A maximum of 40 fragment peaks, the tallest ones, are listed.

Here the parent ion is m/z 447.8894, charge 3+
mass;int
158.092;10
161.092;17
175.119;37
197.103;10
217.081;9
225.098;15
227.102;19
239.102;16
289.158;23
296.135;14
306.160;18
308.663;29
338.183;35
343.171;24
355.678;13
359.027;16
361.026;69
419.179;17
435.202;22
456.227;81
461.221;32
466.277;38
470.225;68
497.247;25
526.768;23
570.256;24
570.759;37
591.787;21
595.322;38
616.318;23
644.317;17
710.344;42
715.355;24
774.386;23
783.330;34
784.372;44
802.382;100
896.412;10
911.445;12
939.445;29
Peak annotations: 161.092 y2, 296.135 int(ASH), 338.183 int(SHL), 343.171 b3, 461.221 b9-H2O++, 470.225 b9++, 497.247 b5, 526.768 b10++, 616.318 a6, 644.317 b6, 715.355 b7, 774.386 a8, 784.372 b8-H2O, 802.382 b8, 911.445 a9, 939.445 b9
Proposed peptide: ADRPGFASHLEAA
Reliability: very high
Modified residues: none; Chemical formula: C58H88N18O19; Monoisotopic mass: 1340.6473 Da; Matched intensity: 44%; Cleavages seen: 8 of 12; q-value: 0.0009; Protein's organism: Salmo salar; Observed mass: 1340.646 Da; Termini: one end was not made by the enzyme

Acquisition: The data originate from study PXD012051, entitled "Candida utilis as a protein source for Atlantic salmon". Sample source (organism): Salmo salar. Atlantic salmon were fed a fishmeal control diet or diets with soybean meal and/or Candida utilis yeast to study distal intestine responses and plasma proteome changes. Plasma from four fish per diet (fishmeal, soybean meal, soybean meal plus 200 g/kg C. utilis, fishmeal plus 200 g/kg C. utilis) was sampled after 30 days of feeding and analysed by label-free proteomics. Experimental condition: material: blood plasma. The enzyme used for digestion was trypsin. Run on Q Exactive.